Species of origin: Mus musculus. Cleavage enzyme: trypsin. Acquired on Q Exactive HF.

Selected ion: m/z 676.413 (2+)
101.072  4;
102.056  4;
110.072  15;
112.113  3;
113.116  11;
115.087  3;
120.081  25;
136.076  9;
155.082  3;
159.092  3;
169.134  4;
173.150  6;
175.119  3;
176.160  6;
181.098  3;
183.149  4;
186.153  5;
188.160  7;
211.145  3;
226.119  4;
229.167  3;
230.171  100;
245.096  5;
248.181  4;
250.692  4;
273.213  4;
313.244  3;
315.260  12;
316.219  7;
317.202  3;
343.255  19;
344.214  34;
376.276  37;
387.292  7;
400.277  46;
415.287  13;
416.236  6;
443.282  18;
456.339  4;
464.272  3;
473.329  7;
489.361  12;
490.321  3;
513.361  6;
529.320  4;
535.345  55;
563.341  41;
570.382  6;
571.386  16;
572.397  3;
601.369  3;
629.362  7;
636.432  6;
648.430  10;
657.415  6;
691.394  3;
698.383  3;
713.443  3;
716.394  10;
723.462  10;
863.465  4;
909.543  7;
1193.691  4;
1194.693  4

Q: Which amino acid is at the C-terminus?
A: Lysine (K)

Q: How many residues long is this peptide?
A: The peptide has 7 residues.

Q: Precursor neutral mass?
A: It is 1350.811 Da, since (m/z − 1.00728) × 2 gives that value.

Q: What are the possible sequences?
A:
1. (tmt)-NVWSFLK(tmt) (confidence 99%)

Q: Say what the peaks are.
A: 120.081 is imm. F; 159.092 is imm. W; 230.171 is cleaved tag; 316.219 is a1; 344.214 is b1; 376.276 is y1; 415.287 is a2; 443.282 is b2; 489.361 is y2; 601.369 is a3; 629.362 is b3; 636.432 is y3; 698.383 is b4-H2O; 716.394 is b4; 723.462 is y4; 863.465 is b5; 909.543 is y5